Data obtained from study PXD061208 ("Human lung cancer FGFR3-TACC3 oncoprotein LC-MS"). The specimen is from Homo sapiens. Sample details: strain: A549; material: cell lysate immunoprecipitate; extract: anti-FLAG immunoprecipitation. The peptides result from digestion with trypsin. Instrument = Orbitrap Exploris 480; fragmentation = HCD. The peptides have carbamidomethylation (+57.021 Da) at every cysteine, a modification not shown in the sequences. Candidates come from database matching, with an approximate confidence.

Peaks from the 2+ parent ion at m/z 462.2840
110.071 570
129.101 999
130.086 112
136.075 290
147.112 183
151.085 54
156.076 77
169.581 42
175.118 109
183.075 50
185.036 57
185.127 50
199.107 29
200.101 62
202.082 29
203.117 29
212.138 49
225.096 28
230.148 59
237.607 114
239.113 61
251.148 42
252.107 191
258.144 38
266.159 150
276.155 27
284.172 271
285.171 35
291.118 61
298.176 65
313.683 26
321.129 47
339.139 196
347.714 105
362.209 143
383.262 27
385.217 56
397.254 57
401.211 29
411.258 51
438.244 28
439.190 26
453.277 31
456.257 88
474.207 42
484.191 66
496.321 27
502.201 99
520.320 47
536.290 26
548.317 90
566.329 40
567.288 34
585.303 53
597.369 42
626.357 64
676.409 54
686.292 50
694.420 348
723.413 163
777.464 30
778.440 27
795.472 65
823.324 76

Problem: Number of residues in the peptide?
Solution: 8 amino acid residues.

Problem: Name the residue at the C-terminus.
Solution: Lysine, written K.

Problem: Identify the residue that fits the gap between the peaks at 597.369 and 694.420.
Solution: Delta = 97.051; match: proline (P) (residue mass 97.053).

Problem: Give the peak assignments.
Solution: 147.112 -> y1 +K, 284.172 -> y2 +H, 397.254 -> y3 +I, 496.321 -> y4 +V, 597.369 -> y5 +T, 694.420 -> y6 +P, 347.714 -> y6++, 795.472 -> y7 +T, 230.148 -> b2 +KT, 777.464 -> b7, 129.101 -> y1-H2O, 130.086 -> y1-NH3, 266.159 -> y2-H2O, 676.409 -> y6-H2O, 778.440 -> y7-NH3, 212.138 -> b2-H2O, 453.277 -> precursor-H2O++, 298.176 -> PTV internal, 411.258 -> PTVI internal, 548.317 -> PTVIH internal, 110.071 -> immonium H

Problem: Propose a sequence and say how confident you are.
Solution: KTPTVIHK
Reliability: very high
Not ruled out: none in contention

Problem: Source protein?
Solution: GTP-binding protein 4 (GTPBP4, Q9BZE4), residues 29 to 36.